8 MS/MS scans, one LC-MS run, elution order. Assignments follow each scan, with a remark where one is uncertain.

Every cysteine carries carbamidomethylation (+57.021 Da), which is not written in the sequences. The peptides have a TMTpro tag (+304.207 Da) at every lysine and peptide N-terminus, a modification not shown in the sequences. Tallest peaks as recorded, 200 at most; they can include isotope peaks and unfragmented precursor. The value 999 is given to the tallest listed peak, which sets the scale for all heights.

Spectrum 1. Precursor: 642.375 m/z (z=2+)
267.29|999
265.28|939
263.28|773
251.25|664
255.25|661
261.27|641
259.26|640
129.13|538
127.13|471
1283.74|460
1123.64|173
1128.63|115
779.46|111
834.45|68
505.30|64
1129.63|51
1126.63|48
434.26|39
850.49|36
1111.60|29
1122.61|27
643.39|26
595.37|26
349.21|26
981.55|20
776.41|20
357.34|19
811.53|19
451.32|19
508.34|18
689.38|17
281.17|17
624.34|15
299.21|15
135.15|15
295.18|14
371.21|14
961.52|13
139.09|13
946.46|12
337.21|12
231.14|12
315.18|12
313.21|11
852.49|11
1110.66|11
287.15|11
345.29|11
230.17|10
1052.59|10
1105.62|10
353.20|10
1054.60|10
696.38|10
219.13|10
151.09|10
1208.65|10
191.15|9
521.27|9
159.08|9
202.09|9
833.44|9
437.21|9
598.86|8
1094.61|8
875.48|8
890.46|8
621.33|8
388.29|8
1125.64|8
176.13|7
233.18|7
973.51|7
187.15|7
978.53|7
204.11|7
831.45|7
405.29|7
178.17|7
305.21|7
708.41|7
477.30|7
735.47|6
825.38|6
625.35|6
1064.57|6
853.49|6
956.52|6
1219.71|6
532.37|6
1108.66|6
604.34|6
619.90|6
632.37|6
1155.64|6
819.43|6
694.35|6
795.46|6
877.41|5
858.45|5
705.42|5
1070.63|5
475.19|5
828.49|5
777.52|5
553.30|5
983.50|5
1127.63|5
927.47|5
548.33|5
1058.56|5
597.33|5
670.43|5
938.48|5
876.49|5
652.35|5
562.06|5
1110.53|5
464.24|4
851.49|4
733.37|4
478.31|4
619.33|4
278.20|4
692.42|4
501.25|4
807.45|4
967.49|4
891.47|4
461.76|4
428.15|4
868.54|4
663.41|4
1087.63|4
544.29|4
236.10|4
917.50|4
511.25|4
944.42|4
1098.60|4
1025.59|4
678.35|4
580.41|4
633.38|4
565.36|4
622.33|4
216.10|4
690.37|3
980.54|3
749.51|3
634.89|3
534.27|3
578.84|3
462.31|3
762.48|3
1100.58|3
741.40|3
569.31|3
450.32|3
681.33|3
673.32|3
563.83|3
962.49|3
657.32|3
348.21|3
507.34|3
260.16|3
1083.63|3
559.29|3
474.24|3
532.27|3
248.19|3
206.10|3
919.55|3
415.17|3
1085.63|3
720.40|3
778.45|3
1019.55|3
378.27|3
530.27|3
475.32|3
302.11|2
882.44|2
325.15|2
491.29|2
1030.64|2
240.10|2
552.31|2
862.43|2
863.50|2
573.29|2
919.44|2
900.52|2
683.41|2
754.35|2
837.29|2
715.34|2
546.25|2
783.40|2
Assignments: 451.32 (y1+) | 508.34 (y2+) | 595.37 (y3+) | 779.46 (y5+) | 850.49 (y6+) | 434.26 (b1+) | 505.30 (b2+) | 689.38 (b4+) | 776.41 (b5+) | 833.44 (b6+) | 477.30 (a2+) | 1283.74 (precursor+) | 127.13 (tag reporter) | 129.13 (tag reporter) | 135.15 (tag reporter) | 478.31 (a2+ M+1) | 690.37 (b4+ M+1) | 851.49 (y6+ M+1)
Proposed sequence: EAPSSGK
How sure: probable
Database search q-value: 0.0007

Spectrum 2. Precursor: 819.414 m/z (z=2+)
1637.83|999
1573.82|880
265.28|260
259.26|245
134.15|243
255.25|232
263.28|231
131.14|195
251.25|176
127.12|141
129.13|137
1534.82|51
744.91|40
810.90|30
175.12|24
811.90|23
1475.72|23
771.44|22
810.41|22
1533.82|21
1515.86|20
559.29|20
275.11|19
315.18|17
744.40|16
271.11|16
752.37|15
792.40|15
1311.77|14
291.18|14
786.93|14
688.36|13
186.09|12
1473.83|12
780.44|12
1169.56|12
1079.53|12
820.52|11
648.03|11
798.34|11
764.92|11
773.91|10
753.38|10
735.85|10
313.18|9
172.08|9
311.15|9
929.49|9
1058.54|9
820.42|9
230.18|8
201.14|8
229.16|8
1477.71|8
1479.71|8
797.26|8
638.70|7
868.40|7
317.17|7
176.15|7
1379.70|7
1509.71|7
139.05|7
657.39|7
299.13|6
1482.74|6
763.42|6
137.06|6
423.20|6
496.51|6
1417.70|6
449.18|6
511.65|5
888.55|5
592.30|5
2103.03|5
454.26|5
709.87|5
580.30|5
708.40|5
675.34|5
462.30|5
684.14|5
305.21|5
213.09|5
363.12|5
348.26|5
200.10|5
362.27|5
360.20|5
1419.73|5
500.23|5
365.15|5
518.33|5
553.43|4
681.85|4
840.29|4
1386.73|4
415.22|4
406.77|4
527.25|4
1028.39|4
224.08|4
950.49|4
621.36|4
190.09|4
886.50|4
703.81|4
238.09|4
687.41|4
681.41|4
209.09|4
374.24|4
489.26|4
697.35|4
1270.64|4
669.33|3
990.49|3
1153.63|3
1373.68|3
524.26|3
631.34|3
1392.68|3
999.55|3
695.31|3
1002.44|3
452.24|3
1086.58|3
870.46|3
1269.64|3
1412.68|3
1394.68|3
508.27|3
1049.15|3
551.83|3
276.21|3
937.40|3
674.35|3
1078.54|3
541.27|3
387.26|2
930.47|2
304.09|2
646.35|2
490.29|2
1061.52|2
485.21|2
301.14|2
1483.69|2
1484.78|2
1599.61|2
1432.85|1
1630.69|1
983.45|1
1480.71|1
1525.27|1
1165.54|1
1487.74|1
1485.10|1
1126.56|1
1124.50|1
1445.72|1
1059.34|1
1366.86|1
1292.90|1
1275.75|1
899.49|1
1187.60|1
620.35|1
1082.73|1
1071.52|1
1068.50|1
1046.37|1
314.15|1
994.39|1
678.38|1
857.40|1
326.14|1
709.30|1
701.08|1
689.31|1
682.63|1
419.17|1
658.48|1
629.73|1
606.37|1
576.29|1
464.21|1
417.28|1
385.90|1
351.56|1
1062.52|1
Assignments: 360.20 (y3+) | 559.29 (y5+) | 929.49 (y8+) | 1058.54 (y9+) | 452.24 (b1+) | 580.30 (b2+) | 950.49 (b5+) | 1079.53 (b6+) | 1392.68 (b9+) | 1169.56 (y10-NH3+) | 1061.52 (b6-H2O+) | 1445.72 (b10-H2O+) | 810.41 (precursor-H2O++) | 810.90 (precursor-NH3++) | 1637.83 (precursor+) | 305.21 (intact tag) | 127.12 (tag reporter) | 129.13 (tag reporter) | 131.14 (tag reporter) | 134.15 (tag reporter) | 1062.52 (b6-H2O+ M+1)
Proposed sequence: M(+15.99)QELQEAQNAR
How sure: uncertain

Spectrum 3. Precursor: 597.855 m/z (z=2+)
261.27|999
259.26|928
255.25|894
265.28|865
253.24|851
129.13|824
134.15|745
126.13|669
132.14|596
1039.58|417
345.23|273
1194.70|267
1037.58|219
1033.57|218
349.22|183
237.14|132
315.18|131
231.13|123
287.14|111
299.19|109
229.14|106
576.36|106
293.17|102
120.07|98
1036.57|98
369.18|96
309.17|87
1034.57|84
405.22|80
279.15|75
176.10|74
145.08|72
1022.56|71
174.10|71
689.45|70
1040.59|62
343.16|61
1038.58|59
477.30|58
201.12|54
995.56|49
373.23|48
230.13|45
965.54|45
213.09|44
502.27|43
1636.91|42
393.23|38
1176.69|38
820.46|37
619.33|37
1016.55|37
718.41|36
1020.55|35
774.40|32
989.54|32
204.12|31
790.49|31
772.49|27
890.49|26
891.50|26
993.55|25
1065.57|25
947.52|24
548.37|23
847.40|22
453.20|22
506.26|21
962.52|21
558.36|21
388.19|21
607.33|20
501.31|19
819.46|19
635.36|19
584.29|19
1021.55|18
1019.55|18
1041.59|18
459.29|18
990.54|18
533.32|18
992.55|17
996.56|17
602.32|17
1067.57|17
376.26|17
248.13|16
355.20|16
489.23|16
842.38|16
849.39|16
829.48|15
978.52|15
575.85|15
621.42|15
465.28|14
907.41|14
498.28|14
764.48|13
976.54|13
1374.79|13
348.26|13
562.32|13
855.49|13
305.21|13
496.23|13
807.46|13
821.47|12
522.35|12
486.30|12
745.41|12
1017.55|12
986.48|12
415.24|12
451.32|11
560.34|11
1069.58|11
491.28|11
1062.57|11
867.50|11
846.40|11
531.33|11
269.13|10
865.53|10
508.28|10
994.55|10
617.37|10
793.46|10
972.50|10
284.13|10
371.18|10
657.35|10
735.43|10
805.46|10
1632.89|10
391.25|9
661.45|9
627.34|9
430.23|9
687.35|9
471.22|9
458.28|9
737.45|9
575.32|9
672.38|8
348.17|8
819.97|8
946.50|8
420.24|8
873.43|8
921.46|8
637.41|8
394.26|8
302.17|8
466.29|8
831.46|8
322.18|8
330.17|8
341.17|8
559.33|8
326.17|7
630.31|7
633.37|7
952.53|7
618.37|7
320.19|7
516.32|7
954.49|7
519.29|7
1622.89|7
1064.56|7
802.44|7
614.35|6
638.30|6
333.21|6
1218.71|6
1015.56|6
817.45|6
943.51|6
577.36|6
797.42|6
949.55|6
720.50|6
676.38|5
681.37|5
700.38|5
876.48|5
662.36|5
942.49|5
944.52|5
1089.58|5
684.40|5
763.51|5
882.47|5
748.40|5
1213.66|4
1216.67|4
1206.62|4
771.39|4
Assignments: 405.22 (y3+) | 506.26 (y4+) | 619.33 (y5+) | 718.41 (y6+) | 819.46 (y7+) | 376.26 (b1+) | 477.30 (b2+) | 576.36 (b3+) | 689.45 (b4+) | 790.49 (b5+) | 287.14 (y2-NH3+) | 388.19 (y3-NH3+) | 489.23 (y4-NH3+) | 602.32 (y5-NH3+) | 802.44 (y7-NH3+) | 459.29 (b2-H2O+) | 558.36 (b3-H2O+) | 772.49 (b5-H2O+) | 348.26 (a1+) | 548.37 (a3+) | 661.45 (a4+) | 1194.70 (precursor+) | 305.21 (intact tag) | 126.13 (tag reporter) | 129.13 (tag reporter) | 132.14 (tag reporter) | 134.15 (tag reporter) | 577.36 (b3+ M+1)
Proposed sequence: ATVLTTER
How sure: probable
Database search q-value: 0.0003

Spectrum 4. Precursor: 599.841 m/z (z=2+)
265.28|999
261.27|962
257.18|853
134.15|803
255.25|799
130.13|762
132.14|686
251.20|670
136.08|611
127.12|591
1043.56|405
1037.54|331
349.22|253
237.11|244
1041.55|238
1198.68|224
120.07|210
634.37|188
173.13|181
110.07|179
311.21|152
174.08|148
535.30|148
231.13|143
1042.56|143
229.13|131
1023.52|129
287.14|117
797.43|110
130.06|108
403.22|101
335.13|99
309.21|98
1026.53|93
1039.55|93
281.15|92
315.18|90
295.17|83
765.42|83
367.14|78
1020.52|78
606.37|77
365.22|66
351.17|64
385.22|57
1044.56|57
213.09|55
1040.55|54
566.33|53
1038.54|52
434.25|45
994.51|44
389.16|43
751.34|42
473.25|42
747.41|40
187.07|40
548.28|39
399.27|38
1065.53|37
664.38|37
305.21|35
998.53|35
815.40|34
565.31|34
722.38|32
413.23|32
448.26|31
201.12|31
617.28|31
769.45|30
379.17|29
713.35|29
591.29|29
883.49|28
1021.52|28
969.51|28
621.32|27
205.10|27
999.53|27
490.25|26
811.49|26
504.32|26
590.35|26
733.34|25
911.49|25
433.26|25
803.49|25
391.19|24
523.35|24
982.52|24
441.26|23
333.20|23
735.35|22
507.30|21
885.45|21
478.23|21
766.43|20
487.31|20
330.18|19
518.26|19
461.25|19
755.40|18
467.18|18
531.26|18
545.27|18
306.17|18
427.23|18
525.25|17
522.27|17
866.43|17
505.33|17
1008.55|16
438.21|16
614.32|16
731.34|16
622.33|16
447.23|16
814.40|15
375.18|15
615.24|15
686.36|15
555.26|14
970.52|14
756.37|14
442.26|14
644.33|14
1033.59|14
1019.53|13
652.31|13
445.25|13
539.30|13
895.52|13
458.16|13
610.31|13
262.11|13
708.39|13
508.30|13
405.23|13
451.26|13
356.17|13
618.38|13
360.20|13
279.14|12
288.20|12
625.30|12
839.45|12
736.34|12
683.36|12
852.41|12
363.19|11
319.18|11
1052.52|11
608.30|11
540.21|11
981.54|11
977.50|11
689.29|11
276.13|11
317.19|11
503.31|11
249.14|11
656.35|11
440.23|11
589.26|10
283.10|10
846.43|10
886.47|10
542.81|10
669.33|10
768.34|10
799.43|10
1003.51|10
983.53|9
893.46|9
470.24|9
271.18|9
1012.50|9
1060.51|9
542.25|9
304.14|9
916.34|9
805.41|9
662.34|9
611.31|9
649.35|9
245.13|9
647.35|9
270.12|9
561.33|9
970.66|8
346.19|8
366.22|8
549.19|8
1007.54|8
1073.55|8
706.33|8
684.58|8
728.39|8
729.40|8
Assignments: 288.20 (y2+) | 565.31 (y4+) | 664.38 (y5+) | 765.42 (y6+) | 434.25 (b1+) | 535.30 (b2+) | 634.37 (b3+) | 797.43 (b4+) | 271.18 (y2-NH3+) | 385.22 (y3-NH3+) | 548.28 (y4-NH3+) | 647.35 (y5-NH3+) | 747.41 (y6-H2O+) | 893.46 (b5-H2O+) | 1007.54 (b6-NH3+) | 507.30 (a2+) | 606.37 (a3+) | 1198.68 (precursor+) | 136.08 (Y immonium) | 127.12 (tag reporter) | 130.13 (tag reporter) | 132.14 (tag reporter) | 134.15 (tag reporter) | 508.30 (a2+ M+1)
Proposed sequence: ETVYNLR
How sure: probable
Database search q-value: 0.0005; Protein's organism: Cricetulus griseus

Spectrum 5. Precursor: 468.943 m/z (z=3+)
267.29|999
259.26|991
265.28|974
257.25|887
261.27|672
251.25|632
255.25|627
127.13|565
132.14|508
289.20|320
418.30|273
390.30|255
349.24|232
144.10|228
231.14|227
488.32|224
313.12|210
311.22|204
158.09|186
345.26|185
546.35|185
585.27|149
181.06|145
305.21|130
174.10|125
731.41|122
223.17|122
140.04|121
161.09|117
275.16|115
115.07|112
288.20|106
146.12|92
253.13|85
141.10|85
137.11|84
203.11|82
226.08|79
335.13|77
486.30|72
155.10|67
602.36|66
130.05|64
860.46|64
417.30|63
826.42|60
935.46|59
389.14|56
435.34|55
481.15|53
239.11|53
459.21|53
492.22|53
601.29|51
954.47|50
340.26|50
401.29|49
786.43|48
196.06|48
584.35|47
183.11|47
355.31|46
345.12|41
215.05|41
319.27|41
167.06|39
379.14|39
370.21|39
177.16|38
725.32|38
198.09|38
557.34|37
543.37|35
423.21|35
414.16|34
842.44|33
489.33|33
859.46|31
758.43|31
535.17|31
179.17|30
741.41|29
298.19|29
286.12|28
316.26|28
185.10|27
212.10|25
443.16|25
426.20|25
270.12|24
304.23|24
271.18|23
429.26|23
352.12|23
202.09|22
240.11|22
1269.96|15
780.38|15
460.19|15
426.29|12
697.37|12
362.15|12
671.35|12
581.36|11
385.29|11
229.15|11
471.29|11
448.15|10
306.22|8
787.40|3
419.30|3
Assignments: 288.20 (y2+) | 401.29 (y3+) | 488.32 (y4+) | 602.36 (y5+) | 731.41 (y6+) | 859.46 (y7+) | 418.30 (b1+) | 546.35 (b2+) | 158.09 (y1-NH3+) | 271.18 (y2-NH3+) | 471.29 (y4-NH3+) | 584.35 (y5-H2O+) | 842.44 (y7-NH3+) | 786.43 (b4-NH3+) | 390.30 (a1+) | 305.21 (intact tag) | 127.13 (tag reporter) | 132.14 (tag reporter) | 306.22 (intact tag M+1) | 419.30 (b1+ M+1) | 489.33 (y4+ M+1)
Proposed sequence: LQQENSILR
How sure: probable
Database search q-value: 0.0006

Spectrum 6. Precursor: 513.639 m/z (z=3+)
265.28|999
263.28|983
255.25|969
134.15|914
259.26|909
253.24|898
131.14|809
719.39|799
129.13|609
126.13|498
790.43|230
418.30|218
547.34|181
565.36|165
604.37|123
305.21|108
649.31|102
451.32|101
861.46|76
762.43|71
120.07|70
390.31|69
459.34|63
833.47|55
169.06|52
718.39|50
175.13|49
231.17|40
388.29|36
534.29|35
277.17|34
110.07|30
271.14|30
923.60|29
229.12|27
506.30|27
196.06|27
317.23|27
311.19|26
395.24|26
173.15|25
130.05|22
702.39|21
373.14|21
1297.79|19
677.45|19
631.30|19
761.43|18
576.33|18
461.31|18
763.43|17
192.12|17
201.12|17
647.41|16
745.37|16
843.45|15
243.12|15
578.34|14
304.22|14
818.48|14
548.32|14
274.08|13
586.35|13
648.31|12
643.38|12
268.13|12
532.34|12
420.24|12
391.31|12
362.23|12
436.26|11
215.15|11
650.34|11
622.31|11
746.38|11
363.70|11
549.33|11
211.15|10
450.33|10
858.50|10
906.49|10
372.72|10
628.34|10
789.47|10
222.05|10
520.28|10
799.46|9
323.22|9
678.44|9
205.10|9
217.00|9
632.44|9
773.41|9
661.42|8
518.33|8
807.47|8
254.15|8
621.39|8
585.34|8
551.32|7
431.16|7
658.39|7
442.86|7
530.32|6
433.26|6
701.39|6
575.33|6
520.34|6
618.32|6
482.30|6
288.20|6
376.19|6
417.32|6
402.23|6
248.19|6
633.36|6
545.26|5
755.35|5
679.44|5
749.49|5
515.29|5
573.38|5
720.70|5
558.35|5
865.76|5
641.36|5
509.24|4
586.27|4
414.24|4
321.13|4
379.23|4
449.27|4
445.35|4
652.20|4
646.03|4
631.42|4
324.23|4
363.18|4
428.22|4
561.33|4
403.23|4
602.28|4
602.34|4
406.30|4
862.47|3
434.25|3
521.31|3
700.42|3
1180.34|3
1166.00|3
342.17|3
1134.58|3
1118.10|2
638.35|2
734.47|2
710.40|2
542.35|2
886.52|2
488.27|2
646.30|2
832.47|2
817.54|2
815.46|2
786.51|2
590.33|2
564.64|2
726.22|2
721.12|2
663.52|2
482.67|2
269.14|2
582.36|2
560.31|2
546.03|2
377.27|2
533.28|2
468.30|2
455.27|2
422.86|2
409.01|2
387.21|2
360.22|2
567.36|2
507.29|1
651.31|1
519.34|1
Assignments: 451.32 (y1+) | 565.36 (y2+) | 749.49 (y4+) | 418.30 (b1+) | 547.34 (b2+) | 604.37 (b3+) | 719.39 (b4+) | 790.43 (b5+) | 861.46 (b6+) | 661.42 (y3-NH3+) | 488.27 (y7-NH3++) | 586.35 (b3-H2O+) | 701.39 (b4-H2O+) | 843.45 (b6-H2O+) | 390.31 (a1+) | 762.43 (a5+) | 833.47 (a6+) | 373.14 (int EGDA) | 305.21 (intact tag) | 126.13 (tag reporter) | 129.13 (tag reporter) | 131.14 (tag reporter) | 134.15 (tag reporter) | 391.31 (a1+ M+1) | 763.43 (a5+ M+1) | 862.47 (b6+ M+1)
Proposed sequence: LEGDAALNK
How sure: secure
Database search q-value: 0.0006

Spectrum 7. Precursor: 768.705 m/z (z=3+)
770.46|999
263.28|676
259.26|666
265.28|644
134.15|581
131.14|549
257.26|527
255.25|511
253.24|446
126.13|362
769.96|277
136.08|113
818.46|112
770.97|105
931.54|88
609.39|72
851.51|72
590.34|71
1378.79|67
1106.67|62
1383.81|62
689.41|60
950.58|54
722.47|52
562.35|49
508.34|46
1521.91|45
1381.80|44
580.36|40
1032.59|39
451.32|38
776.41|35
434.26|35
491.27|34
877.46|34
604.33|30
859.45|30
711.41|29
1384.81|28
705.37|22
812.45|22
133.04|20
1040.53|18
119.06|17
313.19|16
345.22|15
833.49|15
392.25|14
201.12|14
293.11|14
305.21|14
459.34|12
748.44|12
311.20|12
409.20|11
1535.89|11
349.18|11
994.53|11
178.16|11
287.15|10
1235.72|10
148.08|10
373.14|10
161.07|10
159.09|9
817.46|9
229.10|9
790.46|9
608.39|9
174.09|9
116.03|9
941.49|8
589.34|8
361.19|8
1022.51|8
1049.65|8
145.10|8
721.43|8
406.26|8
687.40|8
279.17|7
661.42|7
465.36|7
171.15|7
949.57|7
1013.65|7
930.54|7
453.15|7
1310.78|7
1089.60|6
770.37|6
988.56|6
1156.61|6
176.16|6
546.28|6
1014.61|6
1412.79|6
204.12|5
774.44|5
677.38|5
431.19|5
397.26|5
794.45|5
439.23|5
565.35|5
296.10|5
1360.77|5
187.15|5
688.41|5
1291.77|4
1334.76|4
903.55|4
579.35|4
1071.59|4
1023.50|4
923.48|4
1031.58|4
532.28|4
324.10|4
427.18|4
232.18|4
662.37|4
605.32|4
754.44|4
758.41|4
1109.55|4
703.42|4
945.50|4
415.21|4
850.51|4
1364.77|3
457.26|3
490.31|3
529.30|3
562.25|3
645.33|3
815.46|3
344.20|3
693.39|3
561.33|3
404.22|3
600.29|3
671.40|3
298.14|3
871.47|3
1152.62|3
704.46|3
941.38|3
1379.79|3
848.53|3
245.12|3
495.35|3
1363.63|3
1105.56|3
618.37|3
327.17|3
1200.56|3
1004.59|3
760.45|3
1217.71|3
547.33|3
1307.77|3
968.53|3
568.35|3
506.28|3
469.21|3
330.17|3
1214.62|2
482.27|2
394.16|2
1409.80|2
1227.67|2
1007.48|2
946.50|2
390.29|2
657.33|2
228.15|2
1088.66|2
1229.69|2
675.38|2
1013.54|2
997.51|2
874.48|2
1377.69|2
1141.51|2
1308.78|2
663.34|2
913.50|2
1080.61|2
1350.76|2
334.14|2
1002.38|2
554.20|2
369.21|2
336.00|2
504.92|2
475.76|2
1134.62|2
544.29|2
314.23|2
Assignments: 451.32 (y1+) | 580.36 (y2+) | 711.41 (y3+) | 812.45 (y4+) | 941.49 (y5+) | 392.25 (b1+) | 604.33 (b3+) | 705.37 (b4+) | 776.41 (b5+) | 877.46 (b6+) | 1040.53 (b7+) | 1200.56 (b8+) | 1363.63 (b9+) | 562.35 (y2-H2O+) | 693.39 (y3-H2O+) | 794.45 (y4-H2O+) | 923.48 (y5-H2O+) | 758.41 (b5-H2O+) | 859.45 (b6-H2O+) | 1022.51 (b7-H2O+) | 677.38 (a4+) | 136.08 (Y immonium) | 305.21 (intact tag) | 126.13 (tag reporter) | 131.14 (tag reporter) | 134.15 (tag reporter)
Proposed sequence: SPDTATYCYETMEK
How sure: probable
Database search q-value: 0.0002

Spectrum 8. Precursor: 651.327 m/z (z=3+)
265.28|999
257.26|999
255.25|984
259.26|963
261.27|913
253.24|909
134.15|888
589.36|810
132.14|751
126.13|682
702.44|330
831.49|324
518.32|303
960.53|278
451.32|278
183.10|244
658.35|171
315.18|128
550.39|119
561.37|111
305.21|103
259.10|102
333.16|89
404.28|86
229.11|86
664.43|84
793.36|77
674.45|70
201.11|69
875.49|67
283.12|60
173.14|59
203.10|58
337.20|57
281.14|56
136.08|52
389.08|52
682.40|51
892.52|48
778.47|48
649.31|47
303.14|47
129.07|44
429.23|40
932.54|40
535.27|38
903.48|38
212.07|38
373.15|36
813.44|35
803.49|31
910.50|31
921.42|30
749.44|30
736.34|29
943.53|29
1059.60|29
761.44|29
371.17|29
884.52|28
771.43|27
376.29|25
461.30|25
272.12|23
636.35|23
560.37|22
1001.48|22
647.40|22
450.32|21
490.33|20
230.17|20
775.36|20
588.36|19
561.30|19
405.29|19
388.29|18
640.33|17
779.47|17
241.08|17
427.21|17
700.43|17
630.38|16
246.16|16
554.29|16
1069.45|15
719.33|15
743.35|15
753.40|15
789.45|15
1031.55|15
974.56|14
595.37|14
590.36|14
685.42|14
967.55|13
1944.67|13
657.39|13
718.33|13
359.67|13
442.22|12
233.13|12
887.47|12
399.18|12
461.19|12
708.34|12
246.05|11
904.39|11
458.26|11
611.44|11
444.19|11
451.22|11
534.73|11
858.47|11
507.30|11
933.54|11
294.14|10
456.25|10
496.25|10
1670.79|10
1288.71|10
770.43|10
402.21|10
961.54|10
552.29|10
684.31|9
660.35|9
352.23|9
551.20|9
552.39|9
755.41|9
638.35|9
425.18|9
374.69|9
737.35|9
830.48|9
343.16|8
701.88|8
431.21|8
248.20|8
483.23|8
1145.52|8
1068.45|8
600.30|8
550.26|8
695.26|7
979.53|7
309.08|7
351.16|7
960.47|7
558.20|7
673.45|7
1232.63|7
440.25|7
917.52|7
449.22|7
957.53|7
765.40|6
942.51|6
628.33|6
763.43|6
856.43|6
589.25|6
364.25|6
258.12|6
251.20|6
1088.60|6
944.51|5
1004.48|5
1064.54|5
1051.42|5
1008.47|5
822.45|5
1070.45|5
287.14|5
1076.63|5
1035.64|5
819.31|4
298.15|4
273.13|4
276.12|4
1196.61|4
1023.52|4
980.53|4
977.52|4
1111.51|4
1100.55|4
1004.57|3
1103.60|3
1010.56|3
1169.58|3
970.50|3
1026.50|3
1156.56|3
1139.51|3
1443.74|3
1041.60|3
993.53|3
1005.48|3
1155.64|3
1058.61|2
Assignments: 246.16 (y2+) | 561.30 (y5+) | 658.35 (y6+) | 771.43 (y7+) | 884.52 (y8+) | 1031.55 (y9+) | 535.27 (b2+) | 649.31 (b3+) | 736.34 (b4+) | 793.36 (b5+) | 921.42 (b6+) | 1068.45 (b7+) | 600.30 (y11-NH3++) | 718.33 (b4-H2O+) | 775.36 (b5-H2O+) | 904.39 (b6-NH3+) | 1051.42 (b7-NH3+) | 708.34 (a4+) | 305.21 (intact tag) | 126.13 (tag reporter) | 132.14 (tag reporter) | 134.15 (tag reporter) | 737.35 (b4+ M+1)
Proposed sequence: DDNSGQM(+15.99)LLPLSDAR
How sure: probable
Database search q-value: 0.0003
Probably mixed in: VNAIEEVNNNVK, 3+, precursor 651.04. Ions: 451.32 (y1+) | 518.32 (b2+) | 550.39 (y2+) | 589.36 (b3+) | 664.43 (y3+) | 702.44 (b4+) | 778.47 (y4+) | 831.49 (b5+) | 892.52 (y5+) | 960.53 (b6+) | 1059.60 (b7+)

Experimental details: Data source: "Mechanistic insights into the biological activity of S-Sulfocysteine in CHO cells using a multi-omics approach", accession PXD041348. The sample was prepared from Cricetulus griseus. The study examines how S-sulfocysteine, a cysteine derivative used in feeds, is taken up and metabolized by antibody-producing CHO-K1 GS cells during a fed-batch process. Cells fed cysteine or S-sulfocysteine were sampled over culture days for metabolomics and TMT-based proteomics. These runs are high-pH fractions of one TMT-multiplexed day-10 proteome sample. Digestion enzyme: trypsin. Measurements were performed with timsTOF Pro as the instrument.